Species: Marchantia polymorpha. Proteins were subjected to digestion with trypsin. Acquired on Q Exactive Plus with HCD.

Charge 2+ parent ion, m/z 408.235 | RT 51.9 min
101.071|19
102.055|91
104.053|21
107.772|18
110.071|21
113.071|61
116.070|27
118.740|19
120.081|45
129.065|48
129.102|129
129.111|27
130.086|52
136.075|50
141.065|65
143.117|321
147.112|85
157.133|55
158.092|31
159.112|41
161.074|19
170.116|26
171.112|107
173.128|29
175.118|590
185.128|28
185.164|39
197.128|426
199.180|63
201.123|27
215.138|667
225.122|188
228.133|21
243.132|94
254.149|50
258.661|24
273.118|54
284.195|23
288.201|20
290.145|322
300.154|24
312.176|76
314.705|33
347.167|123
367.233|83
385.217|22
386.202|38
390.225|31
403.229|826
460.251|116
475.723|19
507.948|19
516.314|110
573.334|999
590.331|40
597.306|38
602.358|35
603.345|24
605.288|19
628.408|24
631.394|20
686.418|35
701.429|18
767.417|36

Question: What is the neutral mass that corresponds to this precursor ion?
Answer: 814.455 Da = 2 × (m/z − 1.00728).

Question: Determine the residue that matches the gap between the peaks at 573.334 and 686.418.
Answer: Gap: 113.084 | Match: leucine or isoleucine (L/I) | Residue mass: 113.084

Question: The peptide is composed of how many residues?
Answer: Residues: 7.

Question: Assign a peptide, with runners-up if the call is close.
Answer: ELGLIDR
Confidence: almost certain, 99%

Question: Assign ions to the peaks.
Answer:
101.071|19 [?]
102.055|91 [a1]
104.053|21 [?]
107.772|18 [?]
110.071|21 [?]
113.071|61 [?]
116.070|27 [?]
118.740|19 [?]
120.081|45 [?]
129.065|48 [?]
129.102|129 [?]
129.111|27 [?]
130.086|52 [?]
136.075|50 [?]
141.065|65 [?]
143.117|321 [int. LG-CO]
147.112|85 [?]
157.133|55 [?]
158.092|31 [y1-NH3]
159.112|41 [?]
161.074|19 [?]
170.116|26 [?]
171.112|107 [int. LG]
173.128|29 [?]
175.118|590 [y1]
185.128|28 [?]
185.164|39 [?]
197.128|426 [?]
199.180|63 [?]
201.123|27 [?]
215.138|667 [a2]
225.122|188 [b2-H2O]
228.133|21 [?]
243.132|94 [b2]
254.149|50 [?]
258.661|24 [y4++]
273.118|54 [y2-NH3]
284.195|23 [int. LGL]
288.201|20 [?]
290.145|322 [y2]
300.154|24 [b3]
312.176|76 [?]
314.705|33 [?]
347.167|123 [?]
367.233|83 [?]
385.217|22 [y3-H2O]
386.202|38 [y3-NH3]
390.225|31 [?]
403.229|826 [y3]
460.251|116 [?]
475.723|19 [?]
507.948|19 [?]
516.314|110 [y4]
573.334|999 [y5]
590.331|40 [?]
597.306|38 [?]
602.358|35 [?]
603.345|24 [?]
605.288|19 [?]
628.408|24 [?]
631.394|20 [?]
686.418|35 [y6]
701.429|18 [?]
767.417|36 [?]

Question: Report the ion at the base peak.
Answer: m/z 573.334 = y5; the last 5 residues (GLIDR), charge 1+.